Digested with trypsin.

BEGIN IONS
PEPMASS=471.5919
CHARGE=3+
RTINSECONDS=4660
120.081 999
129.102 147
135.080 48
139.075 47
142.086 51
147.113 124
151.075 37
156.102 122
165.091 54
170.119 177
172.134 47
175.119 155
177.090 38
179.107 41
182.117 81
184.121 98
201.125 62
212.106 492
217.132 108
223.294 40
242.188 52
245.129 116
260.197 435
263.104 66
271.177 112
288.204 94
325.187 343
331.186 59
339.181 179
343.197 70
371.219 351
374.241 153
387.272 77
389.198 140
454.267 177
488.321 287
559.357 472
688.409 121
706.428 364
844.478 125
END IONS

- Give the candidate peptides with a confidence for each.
  FDSPFLFATVLR
Conf.: confident, 99%
Runners-up: n/a

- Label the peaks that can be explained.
  120.081,Imm-F
175.119,y1+
201.125,internal TV
217.132,internal PF-CO
245.129,internal PF
263.104,b2+
271.177,y2-NH3+
288.204,y2+
387.272,y3+
488.321,y4+
559.357,y5+
688.409,y6-H2O+
706.428,y6+

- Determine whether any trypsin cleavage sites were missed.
  None.